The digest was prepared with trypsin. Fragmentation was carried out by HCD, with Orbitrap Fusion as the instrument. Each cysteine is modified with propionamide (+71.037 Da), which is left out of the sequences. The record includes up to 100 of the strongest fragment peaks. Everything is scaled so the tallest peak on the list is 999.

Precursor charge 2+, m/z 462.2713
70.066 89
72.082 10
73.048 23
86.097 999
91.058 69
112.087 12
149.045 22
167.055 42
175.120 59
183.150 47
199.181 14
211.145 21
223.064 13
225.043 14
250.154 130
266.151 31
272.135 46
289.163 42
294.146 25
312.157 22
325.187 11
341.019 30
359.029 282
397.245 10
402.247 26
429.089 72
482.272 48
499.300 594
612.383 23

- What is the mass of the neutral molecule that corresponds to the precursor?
  Take the m/z, subtract 1.00728, multiply what remains by 2, and you get 922.528 Da.

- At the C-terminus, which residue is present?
  That is arginine (R).

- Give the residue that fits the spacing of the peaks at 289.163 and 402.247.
  The gap amounts to 113.084; the matching residue is leucine or isoleucine (L/I) at residue mass 113.084.

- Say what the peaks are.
  175.120 is y_1 | 289.163 is y_2 | 402.247 is y_3 | 499.300 is y_4 | 250.154 is y_4(2+) | 612.383 is y_5 | 312.157 is b_3 | 272.135 is y_2-17 | 482.272 is y_4-17 | 294.146 is b_3-18 | 183.150 is int LP-28 | 211.145 is int LP | 325.187 is int PIN | 70.066 is imm P | 86.097 is imm L/I | 112.087 is imm R-17

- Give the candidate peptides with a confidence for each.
  (-17.03)-QSLLPINR (prob. 0.99)

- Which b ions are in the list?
  b3.